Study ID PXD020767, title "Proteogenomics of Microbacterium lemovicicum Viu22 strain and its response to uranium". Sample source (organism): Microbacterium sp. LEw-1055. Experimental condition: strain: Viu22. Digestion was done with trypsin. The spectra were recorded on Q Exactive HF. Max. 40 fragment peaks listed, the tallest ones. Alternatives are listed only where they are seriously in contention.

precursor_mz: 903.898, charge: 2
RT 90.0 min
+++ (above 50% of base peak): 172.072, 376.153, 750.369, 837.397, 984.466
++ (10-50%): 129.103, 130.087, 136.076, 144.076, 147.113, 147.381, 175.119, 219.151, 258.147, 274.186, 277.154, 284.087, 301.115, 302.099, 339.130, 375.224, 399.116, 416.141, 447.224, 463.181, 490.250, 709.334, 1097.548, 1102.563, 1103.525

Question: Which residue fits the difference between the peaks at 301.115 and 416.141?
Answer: For a gap of 115.026, the match is aspartate (D), with residue mass 115.027.

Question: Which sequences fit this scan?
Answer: NGEDMYLFSPYDVEK
Confidence: almost certain

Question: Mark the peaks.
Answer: [(750.369, "y6+"), (376.153, "int(PYD)"), (837.397, "y7+"), (984.466, "y8+"), (172.072, "b2+"), (1097.548, "y9+"), (375.224, "y3+"), (302.099, "int(GED)"), (284.087, "b3-NH3+"), (136.076, "Y immonium"), (399.116, "b4-NH3+"), (416.141, "b4+"), (147.113, "y1+"), (258.147, "y2-H2O+"), (301.115, "b3+"), (463.181, "int(SPYD)"), (144.076, "a2+"), (129.103, "y1-H2O+"), (277.154, "int(YL)"), (130.087, "y1-NH3+"), (490.250, "y4+")]